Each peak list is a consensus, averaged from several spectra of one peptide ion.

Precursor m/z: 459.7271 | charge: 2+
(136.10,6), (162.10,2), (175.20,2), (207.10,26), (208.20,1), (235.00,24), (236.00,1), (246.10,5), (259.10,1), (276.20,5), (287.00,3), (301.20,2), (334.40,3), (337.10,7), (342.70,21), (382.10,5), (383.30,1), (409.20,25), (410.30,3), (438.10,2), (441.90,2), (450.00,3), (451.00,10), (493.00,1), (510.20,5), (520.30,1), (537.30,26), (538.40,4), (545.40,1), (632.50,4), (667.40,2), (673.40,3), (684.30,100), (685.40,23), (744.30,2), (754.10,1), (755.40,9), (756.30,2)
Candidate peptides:
* YAFQYAR (very high)
Formula: C44H59N11O11; Monoisotopic mass: 917.4396 Da; Share of listed intensity explained: 86%; Cleavages seen: 6 of 6; From protein: Isocitrate dehydrogenase [NAD] subunit 2, mitochondrial (idh2, Q9USP8); Taxon: Schizosaccharomyces pombe; Residues the ladder does not order: none
Interpreted peaks:
(136.10,6) unassigned, (162.10,2) unassigned, (175.20,2) y1, (207.10,26) a2, (208.20,1) unassigned, (235.00,24) b2, (236.00,1) unassigned, (246.10,5) y2, (259.10,1) unassigned, (276.20,5) unassigned, (287.00,3) unassigned, (301.20,2) unassigned, (334.40,3) unassigned, (337.10,7) unassigned, (342.70,21) y5^2, (382.10,5) b3, (383.30,1) b3 iso1, (409.20,25) y3, (410.30,3) y3 iso1, (438.10,2) unassigned, (441.90,2) unassigned, (450.00,3) unassigned, (451.00,10) parent-H2O^2, (493.00,1) unassigned, (510.20,5) b4, (520.30,1) unassigned, (537.30,26) y4, (538.40,4) y4 iso1, (545.40,1) unassigned, (632.50,4) unassigned, (667.40,2) unassigned, (673.40,3) b5, (684.30,100) y5, (685.40,23) y5 iso1, (744.30,2) b6, (754.10,1) unassigned, (755.40,9) y6, (756.30,2) y6 iso1

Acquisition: The sample was obtained from Schizosaccharomyces pombe. The peptide ions were fragmented by CID. Fragment m/z values are accurate only to about 0.5.